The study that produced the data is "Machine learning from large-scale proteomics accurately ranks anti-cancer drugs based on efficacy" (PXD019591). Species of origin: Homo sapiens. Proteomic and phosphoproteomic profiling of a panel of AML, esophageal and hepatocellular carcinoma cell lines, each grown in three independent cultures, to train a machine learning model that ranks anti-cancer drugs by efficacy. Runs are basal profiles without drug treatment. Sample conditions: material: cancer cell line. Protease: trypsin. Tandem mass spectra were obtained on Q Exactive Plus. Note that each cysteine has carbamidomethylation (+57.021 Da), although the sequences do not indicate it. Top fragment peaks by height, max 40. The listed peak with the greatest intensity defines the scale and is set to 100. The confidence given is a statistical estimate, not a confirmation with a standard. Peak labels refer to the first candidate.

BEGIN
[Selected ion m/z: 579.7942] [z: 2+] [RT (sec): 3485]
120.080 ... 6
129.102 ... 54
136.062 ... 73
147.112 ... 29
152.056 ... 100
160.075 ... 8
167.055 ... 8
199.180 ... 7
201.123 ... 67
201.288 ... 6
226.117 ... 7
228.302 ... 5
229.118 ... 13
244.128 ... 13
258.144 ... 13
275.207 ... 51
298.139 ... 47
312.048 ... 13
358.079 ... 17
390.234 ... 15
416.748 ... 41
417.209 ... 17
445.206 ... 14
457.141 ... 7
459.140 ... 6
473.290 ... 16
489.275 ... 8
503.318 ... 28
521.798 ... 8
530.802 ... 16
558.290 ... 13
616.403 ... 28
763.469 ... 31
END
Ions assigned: immonium F = 120.080, y1-H2O = 129.102, y1 = 147.112, a2 = 201.123, b2 = 229.118, internal-DK = 244.128, y2 = 275.207, b3-H3PO4 = 298.139, y3 = 390.234, y7-H3PO4^2 = 416.748, b4-H3PO4 = 445.206, y8-H3PO4^2 = 473.290, y4 = 503.318, prec-H3PO4^2 = 530.802, b5-H3PO4 = 558.290, y5 = 616.403, y6 = 763.469
First choice: DLS(ph)FLLDKK
Certainty: high
Mods: phosphorylation on S3; Chemical formula: C50H84N11O18P; Error: +0.4 ppm; Explained intensity: 61%; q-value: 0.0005; Protein match: Lysine-specific demethylase PHF2 (PHF2, O75151); Location: 703-711; Taxon: Homo sapiens; Measured neutral mass: 1157.574 Da; Stretches of unproven order: D1-L2